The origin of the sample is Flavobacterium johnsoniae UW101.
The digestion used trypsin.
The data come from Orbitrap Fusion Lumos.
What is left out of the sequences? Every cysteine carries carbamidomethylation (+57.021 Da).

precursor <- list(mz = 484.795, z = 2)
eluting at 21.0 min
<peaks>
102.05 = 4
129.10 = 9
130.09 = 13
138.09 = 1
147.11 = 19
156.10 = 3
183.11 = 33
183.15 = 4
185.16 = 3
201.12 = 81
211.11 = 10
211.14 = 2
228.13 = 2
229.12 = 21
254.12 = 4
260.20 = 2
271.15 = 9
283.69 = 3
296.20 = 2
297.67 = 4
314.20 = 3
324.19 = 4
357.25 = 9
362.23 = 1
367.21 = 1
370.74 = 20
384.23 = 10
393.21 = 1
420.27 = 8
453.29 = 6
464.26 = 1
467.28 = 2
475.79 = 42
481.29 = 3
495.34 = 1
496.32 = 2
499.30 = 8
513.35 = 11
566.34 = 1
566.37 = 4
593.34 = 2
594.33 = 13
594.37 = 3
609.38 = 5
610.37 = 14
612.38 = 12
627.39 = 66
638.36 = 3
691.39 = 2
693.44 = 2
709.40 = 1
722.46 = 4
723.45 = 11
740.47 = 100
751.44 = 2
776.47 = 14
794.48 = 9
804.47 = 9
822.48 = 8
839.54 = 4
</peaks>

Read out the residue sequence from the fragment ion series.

Neutral mass 967.575 Da (precursor m/z 484.795, 2+).

y series read C-terminus first; origin at water plus a proton (19.018):
y1 147.11: +128.09 = K
y2 260.20: +113.09 = L/I
y3 357.25: +97.05 = P
y4 513.35: +156.10 = R
y5 627.39: +114.04 = N
y6 740.47: +113.08 = L/I
y7 839.54: +99.07 = V
Final y -> MH+: 129.04 = E

We read the b series from the N-terminus, starting from a proton (1.007):
b2 229.12: +228.11 = a gap consistent with D + L/I, or E + V, or M + P
b? 709.40: +480.28 = an open gap
b? 822.48: +113.08 = L/I
The gap from the last b ion to the whole peptide (MH+, less water) is 128.09, which corresponds to K

It matches EVINRPIK, which is 967.581 Da by calculation. The steps do not tell L from I, so the letters chosen there are not shown by the ladders.

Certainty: 99%
What each peak is:
y6	740.47
a2	201.12
y5	627.39
p-H2O++	475.79
b2	229.12
y6++	370.74
y1	147.11
y5-NH3	610.37
y1-NH3	130.09
b5-H2O	594.33
y4	513.35
y6-NH3	723.45
b2-H2O	211.11
int(INR)	384.23
b7-H2O	804.47
y3	357.25
a7	794.48
int(NR)	271.15
y1-H2O	129.10
y7++	420.27
b7	822.48
y7	839.54
a1	102.05
b3-H2O	324.19
b5-H2O++	297.67
int(PI-CO)	183.15
y5++	314.20
int(INRP)	481.29
int(IN)	228.13
y4-NH3	496.32
int(PI)	211.14
y2	260.20
b6-H2O	691.39
b6	709.40
y4-H2O	495.34
y6-NH3++	362.23